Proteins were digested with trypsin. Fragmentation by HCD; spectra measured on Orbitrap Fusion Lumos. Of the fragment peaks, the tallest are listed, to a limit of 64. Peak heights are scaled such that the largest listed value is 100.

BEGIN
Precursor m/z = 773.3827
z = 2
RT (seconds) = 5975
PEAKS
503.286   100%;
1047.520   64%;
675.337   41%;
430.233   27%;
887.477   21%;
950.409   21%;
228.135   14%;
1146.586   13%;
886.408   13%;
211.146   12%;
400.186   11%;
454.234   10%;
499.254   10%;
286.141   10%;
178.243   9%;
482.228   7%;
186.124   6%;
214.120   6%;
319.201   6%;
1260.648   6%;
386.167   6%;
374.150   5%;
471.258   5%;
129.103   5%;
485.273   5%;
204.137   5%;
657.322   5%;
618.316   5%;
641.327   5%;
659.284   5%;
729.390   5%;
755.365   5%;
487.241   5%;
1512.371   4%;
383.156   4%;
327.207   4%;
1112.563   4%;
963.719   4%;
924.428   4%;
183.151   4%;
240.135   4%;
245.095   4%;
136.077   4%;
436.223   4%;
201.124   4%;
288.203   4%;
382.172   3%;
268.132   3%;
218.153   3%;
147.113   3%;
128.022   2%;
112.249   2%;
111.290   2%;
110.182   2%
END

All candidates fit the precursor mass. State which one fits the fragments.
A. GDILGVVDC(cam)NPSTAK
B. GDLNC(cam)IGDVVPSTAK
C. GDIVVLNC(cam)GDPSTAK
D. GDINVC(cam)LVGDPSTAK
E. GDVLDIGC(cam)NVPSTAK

D, sequence GDINVC(cam)LVGDPSTAK. Tally of matched b and y ions: 6 for A, 8 for B, 8 for C, 14 for D and 4 for E.

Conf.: almost certain
Fragment matches:
503.286: y5
1047.520: y10
675.337: y7
887.477: y9
228.135: internal IN
1146.586: y11
400.186: b4
499.254: b5
286.141: b3
482.228: b5-NH3
186.124: internal NV-CO
214.120: internal NV
319.201: y3
1260.648: y12
374.150: internal NVC(cam)
471.258: a5
129.103: y1-H2O
485.273: y5-H2O
657.322: y7-H2O
618.316: y6
659.284: b6
383.156: b4-NH3
327.207: internal INV
201.124: y2-NH3
382.172: b4-H2O
268.132: b3-H2O
218.153: y2
147.113: y1